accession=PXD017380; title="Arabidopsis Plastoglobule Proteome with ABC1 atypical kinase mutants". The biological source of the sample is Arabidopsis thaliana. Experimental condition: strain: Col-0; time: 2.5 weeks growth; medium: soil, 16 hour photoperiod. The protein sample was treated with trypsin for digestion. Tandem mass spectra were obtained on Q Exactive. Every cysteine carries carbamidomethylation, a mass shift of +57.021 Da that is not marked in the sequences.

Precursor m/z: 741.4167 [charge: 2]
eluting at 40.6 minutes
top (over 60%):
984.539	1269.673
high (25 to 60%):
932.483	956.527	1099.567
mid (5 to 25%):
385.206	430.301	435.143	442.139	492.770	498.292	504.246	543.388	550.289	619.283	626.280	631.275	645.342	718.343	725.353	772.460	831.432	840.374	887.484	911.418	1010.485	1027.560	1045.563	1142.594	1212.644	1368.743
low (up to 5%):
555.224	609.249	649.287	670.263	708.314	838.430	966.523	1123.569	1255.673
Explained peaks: y(4) = 430.301, y(5) = 543.388, y(7) = 772.460, y(8) = 887.484, y(9) = 984.539, y(9)^2+ = 492.770, y(10) = 1099.567, y(10)^2+ = 550.289, y(11) = 1212.644, y(12) = 1269.673, y(13) = 1368.743, b(5) = 498.292, b(11) = 1123.569, y(9)-H2O = 966.523, int. VGLD = 385.206, int. PDNDLA = 626.280
Ranking:
* IVGLDPDNDLAVLK, probability 99%
PTMs: none; Elemental formula: C66H112N16O22; Calculated mass: 1480.8137 Da; Mass error: +3.5 ppm; Explained intensity: 58%; Bonds covered: 10 of 13; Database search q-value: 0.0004; Measured neutral mass: 1480.819 Da; Order not fixed by the main ion series: N8-D9, V12-K14